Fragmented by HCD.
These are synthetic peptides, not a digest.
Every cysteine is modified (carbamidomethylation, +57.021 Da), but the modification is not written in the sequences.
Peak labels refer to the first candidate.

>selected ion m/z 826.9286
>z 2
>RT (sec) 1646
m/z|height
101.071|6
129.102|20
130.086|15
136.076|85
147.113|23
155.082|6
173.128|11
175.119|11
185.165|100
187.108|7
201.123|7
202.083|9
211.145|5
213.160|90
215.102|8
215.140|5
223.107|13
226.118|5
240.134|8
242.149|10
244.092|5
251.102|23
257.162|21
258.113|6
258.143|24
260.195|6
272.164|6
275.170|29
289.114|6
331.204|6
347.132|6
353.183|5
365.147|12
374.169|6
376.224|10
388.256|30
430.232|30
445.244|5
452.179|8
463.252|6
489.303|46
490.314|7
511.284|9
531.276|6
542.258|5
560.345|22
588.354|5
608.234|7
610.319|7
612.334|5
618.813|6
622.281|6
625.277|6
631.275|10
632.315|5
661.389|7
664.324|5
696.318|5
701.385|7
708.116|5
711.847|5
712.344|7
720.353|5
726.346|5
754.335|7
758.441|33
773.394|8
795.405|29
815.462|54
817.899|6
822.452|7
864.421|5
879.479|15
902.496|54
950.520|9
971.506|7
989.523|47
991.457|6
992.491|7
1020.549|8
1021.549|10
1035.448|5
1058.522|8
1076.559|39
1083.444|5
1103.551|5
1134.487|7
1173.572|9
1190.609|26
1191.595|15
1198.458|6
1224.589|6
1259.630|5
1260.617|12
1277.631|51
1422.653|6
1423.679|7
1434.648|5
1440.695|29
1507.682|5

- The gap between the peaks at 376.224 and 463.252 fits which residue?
  The gap amounts to 87.028; the matching residue is serine (S) at residue mass 87.032.

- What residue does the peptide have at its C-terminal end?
  K (lysine).

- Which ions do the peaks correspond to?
  * 101.071 = immonium Q
* 129.102 = y1-H2O
* 130.086 = y1-NH3
* 136.076 = immonium Y
* 147.113 = y1
* 155.082 = int. GP
* 185.165 = a2
* 202.083 = int. SN
* 213.160 = b2
* 215.140 = int. TL
* 223.107 = int. YS-CO
* 242.149 = int. LQ
* 251.102 = int. YS
* 257.162 = y2-H2O
* 258.143 = y2-NH3
* 275.170 = y2
* 289.114 = int. SNS
* 365.147 = int. YSN
* 376.224 = b3
* 388.256 = y3
* 445.244 = b4-H2O
* 452.179 = int. YSNS
* 463.252 = b4
* 489.303 = y4
* 560.345 = y5
* 612.334 = int. PTATLQ
* 661.389 = y6
* 664.324 = b6
* 711.847 = y14-H2O++
* 712.344 = y14-NH3++
* 758.441 = y7
* 815.462 = y8
* 902.496 = y9
* 971.506 = y10-H2O
* 989.523 = y10
* 1076.559 = y11
* 1173.572 = y12-NH3
* 1190.609 = y12
* 1259.630 = y13-H2O
* 1260.617 = y13-NH3
* 1277.631 = y13
* 1423.679 = y14-NH3
* 1440.695 = y14

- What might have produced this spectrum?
  LVYSNSSSGPTATLQK
P(correct): 99%

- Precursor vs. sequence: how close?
  The theoretical value, m/z 826.9281, yields a relative error of +0.6 ppm.

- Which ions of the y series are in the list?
  y1, y2, y3, y4, y5, y6, y7, y8, y9, y10, y11, y12, y13 and y14.

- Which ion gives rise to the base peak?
  The peak at m/z 185.165 is the ion a2, which here means the first 2 residues (LV), charge 1+, minus CO.